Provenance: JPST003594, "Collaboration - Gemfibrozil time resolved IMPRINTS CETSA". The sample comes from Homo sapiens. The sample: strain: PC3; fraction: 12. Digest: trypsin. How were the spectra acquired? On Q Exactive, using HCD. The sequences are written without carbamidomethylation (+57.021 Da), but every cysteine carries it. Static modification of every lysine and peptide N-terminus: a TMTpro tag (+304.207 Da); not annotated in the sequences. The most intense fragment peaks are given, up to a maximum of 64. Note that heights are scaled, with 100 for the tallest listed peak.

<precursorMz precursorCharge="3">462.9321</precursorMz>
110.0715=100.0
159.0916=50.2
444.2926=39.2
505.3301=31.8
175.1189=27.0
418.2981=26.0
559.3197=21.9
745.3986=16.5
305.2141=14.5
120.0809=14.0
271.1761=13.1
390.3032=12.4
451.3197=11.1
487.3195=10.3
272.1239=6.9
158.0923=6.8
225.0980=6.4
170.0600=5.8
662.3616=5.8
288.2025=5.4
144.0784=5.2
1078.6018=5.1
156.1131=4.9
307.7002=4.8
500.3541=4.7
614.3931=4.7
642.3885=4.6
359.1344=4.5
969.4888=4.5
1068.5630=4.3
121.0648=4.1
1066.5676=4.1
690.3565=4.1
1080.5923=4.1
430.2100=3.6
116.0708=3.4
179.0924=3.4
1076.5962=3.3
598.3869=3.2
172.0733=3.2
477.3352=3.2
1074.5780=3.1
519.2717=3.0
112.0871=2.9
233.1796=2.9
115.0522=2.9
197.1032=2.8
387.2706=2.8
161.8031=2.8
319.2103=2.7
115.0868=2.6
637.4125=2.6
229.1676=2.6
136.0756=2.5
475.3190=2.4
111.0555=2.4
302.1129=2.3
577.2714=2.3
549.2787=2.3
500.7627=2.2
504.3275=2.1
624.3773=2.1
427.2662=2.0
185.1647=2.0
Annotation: 110.0715 [Imm-H], 159.0916 [Imm-W], 444.2926 [y4], 505.3301 [b2], 175.1189 [y1], 418.2981 [b1], 559.3197 [y5], 745.3986 [y6], 305.2141 [intact tag], 271.1761 [y2-NH3], 390.3032 [a1], 487.3195 [b2-H2O], 272.1239 [internal DGV], 158.0923 [y1-NH3], 225.0980 [internal SH], 288.2025 [y2], 614.3931 [a3], 642.3885 [b3], 359.1344 [internal WDG], 969.4888 [y8], 477.3352 [a2], 112.0871 [Imm-R-NH3], 197.1032 [internal SH-CO], 387.2706 [y3], 302.1129 [internal WD], 500.7627 [b6(2+)], 624.3773 [b3-H2O], 427.2662 [y4-NH3]
First choice: ISHWDGVIR (99%)
Formula: C57[13C]7H100N16[15N]2O16
Calculated mass: 1385.7740 Da
Precursor mass error: +0.3 ppm
Intensity explained: 75%
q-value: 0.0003
From protein: Tubulin-specific chaperone D (TBCD, Q9BTW9)
Protein's organism: Homo sapiens
Observed mass: 1385.774 Da
Stretches of unproven order: none